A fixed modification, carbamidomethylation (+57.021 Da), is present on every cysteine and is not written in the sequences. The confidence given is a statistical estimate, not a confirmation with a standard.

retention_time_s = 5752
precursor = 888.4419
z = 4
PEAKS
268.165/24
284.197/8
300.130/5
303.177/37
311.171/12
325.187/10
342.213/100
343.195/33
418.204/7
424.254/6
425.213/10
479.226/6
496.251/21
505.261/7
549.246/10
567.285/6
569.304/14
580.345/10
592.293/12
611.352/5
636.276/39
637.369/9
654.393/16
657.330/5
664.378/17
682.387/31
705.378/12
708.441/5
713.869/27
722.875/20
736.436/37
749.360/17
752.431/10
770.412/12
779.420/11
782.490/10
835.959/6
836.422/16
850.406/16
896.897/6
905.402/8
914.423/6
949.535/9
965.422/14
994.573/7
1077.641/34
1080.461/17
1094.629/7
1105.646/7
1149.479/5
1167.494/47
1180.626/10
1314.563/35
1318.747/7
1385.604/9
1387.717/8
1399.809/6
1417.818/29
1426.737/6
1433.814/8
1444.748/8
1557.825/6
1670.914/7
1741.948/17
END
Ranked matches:
* LGLASALRPDGEYTLLAPVNNAFSDDTLSMDQR (99%)
Molecular formula: C153H244N42O53S
Theoretical neutral mass: 3549.7410 Da
Share of listed intensity explained: 53%
Bond coverage: 18 of 32
Residues the ladder does not order: L1-L3, A4-R8, P9-D10, G11-E12, Y13-T14, P18-N21, Q32-R33
Peak labels: 268.165 = internal-APV | 284.197 = b3 | 300.130 = internal-NNA | 303.177 = y2 | 311.171 = internal-PVN | 343.195 = internal-LASA | 418.204 = y3 | 424.254 = b5-H2O | 425.213 = internal-PVNN | 496.251 = internal-PVNNA | 549.246 = y4 | 636.276 = y5 | 713.869 = b14-H2O++ | 722.875 = b14++ | 749.360 = y6 | 770.412 = b15-H2O++ | 779.420 = b15++ | 782.490 = b8 | 835.959 = b16++ | 850.406 = y7 | 896.897 = y16-NH3++ | 905.402 = y16++ | 994.573 = b10 | 1080.461 = y9 | 1149.479 = y10-H2O | 1167.494 = y10 | 1180.626 = b12 | 1314.563 = y11 | 1385.604 = y12 | 1426.737 = b14-H2O | 1444.748 = b14 | 1557.825 = b15 | 1670.914 = b16 | 1741.948 = b17

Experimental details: Species of origin: Homo sapiens. Sample conditions: material: lung tissue; clinical group: lung adenocarcinoma tumor; method: nanoLC-MS/MS, Q Exactive Plus, data-dependent, label-free. MS2 fragmentation method: HCD.